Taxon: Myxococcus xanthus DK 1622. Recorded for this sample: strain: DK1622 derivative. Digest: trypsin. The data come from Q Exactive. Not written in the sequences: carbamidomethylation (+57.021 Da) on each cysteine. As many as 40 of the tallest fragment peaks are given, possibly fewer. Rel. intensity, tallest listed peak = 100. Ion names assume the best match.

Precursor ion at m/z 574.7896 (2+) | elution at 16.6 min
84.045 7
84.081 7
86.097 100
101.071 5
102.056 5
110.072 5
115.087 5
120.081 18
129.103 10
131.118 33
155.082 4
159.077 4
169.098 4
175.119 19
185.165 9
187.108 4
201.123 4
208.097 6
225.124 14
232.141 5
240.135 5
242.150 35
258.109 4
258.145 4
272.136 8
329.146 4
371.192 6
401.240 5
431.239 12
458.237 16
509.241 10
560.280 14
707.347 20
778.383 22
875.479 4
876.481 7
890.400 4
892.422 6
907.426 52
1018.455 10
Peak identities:
175.119 y1
232.141 y2
431.239 y4
560.280 y5
707.347 y6
778.383 y7
907.426 y8
242.150 b2
371.192 b3
890.400 y8-NH3
1018.455 y9-NH3
509.241 y9-H2O 2+
225.124 b2-NH3
258.109 internal QE
329.146 internal QEA
84.045 Imm-E-H2O
86.097 Imm-L/I
101.071 Imm-Q
102.056 Imm-E
120.081 Imm-F
Peptide matches:
- LQEAFEAQGR - very strong, 99%
Modifications: none | Monoisotopic mass: 1147.5622 Da | Share of listed intensity explained: 71% | Cleavages seen: 7 of 9 | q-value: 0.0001 | Protein's organism: Myxococcus xanthus | Neutral mass: 1147.565 Da | Stretches of unproven order: L1-Q2, A7-Q8